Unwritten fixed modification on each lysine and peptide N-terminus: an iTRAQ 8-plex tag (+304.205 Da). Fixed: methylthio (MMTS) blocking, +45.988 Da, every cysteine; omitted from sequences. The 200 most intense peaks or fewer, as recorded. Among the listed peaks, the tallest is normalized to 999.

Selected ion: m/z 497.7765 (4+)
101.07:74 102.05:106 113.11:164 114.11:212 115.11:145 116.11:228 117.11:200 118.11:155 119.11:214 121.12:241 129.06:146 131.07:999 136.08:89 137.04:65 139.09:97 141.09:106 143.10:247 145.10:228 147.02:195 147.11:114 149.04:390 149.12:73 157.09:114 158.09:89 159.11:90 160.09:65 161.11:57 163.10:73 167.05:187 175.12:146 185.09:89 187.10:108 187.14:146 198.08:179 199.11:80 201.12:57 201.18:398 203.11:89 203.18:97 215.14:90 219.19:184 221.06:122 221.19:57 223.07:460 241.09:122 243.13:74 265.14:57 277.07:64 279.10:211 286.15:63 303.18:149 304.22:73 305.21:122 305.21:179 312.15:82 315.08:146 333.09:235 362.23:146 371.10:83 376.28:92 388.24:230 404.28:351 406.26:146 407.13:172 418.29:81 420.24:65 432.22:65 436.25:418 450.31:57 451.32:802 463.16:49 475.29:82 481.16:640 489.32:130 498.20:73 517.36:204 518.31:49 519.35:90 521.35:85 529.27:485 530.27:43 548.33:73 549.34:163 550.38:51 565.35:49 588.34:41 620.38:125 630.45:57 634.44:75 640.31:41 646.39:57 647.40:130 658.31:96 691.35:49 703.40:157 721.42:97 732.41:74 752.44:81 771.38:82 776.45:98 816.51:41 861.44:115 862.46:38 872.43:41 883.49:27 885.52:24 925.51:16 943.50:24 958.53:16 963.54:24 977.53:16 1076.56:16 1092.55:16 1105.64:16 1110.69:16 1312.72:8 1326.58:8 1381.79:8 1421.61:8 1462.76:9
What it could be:
  TLQEVTEMDSVK	highly likely
Modified residues: only the fixed ones | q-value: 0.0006 | From protein: Epiplakin (EPPK1, P58107) | Taxon: Homo sapiens
Assignments:
- 451.32: y1
- 550.38: y2
- 752.44: y4
- 883.49: y5
- 406.26: b1
- 519.35: b2
- 647.40: b3
- 776.45: b4
- 620.38: y3-NH3
- 102.05: E immonium
- 305.21: whole tag
- 113.11: reporter ion
- 114.11: reporter ion
- 115.11: reporter ion
- 116.11: reporter ion
- 117.11: reporter ion
- 118.11: reporter ion
- 119.11: reporter ion
- 121.12: reporter ion

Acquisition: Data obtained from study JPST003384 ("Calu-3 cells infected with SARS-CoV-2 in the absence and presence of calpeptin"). organism=Homo sapiens. The sample: strain: Calu-3; material: cells. Protein digestion was performed with trypsin. Instrument = TripleTOF 5600.